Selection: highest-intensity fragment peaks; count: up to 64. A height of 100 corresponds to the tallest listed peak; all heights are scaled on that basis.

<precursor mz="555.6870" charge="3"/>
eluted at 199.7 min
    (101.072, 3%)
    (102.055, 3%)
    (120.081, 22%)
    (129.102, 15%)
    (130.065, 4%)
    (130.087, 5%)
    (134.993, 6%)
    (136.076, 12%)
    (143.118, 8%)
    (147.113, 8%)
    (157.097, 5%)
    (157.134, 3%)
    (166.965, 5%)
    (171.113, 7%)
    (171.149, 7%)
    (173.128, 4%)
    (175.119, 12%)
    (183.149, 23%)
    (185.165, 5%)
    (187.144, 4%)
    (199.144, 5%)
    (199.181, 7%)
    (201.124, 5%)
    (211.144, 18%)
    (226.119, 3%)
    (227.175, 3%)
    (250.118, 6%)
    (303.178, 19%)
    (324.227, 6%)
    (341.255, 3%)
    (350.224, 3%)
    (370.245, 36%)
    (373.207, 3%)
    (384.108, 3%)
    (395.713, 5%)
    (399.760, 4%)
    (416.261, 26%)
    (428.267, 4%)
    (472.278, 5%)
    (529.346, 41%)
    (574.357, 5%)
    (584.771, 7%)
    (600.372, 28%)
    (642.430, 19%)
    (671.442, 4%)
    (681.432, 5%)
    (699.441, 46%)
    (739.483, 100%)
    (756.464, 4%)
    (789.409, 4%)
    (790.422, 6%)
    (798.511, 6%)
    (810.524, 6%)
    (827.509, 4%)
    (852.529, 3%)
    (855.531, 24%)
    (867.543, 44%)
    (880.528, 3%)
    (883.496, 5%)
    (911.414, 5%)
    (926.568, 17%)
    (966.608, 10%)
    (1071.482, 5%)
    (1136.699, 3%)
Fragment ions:
ion	m/z
internal-VG-28	129.102
internal-AV-28	143.118
internal-VG	157.097
internal-AV	171.113
internal-VV-28	171.149
internal-LS-28	173.128
y1	175.119
internal-VV	199.144
internal-LL-28	199.181
internal-LS	201.124
b2-17	211.144
internal-GAP	226.119
internal-LL	227.175
y3	303.178
b3-17	324.227
b3	341.255
b7^2	350.224
y7^2	370.245
internal-LSTA	373.207
b8^2	399.760
y4	416.261
b9^2	428.267
y5	529.346
b6	600.372
y6	642.430
a7	671.442
b7-18	681.432
b7	699.441
y7	739.483
b8	798.511
y8	810.524
b9	855.531
y9	867.543
b10	926.568
y10	966.608
b12	1136.699
Suggested sequence: KVLSTAVVGAPLLLGAR
Chance of being right: 99%
Molecular formula: C76H137N21O20
Share of listed intensity explained: 76%
Bonds covered: 11 of 16
Species: Homo sapiens
Order taken from the database: K1-L3, S4-A6, G15-A16

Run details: Origin (species): Homo sapiens. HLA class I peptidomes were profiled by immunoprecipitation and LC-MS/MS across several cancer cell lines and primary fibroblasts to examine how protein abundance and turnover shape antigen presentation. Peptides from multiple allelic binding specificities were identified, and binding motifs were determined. Sample details: strain: HCC1937; material: cells; extract: HLA class I bound peptides (immunoprecipitation); method: Q Exactive. Fragmentation by HCD.